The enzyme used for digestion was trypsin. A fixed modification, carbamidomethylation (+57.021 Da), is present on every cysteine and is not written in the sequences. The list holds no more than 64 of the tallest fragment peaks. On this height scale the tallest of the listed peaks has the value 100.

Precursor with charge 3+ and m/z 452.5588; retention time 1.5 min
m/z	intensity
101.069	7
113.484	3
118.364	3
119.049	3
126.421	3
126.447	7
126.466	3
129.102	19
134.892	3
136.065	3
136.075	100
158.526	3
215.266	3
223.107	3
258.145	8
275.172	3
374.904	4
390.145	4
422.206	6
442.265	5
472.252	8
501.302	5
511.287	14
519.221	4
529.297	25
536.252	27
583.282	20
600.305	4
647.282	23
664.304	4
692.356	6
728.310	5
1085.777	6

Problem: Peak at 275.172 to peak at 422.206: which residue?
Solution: The gap equals 147.034 and corresponds to methionine (M) with oxidation, which has a residue mass of 147.035.

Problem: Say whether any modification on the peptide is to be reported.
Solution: Affirmative: oxidation on M9.

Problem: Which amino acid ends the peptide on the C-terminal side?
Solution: Lysine (K)

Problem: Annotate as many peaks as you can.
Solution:
101.069: Imm-Q
129.102: y1-H2O
136.075: Imm-Y
258.145: y2-NH3
275.172: y2
390.145: internal-QNM(ox)
422.206: y3
442.265: b4
472.252: y4-CH4SO
501.302: a5
511.287: b5-H2O
519.221: y4-NH3
529.297: b5
536.252: y4
600.305: y5-CH4SO
647.282: y5-NH3
664.304: y5
692.356: b6

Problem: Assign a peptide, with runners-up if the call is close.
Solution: KLAESYQNM(ox)QK
Confidence in the match: very strong

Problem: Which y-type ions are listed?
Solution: y2, y3, y4 and y5.

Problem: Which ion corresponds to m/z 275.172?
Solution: m/z 275.172 is labelled y2, which refers to the last 2 residues (QK), charge 1+.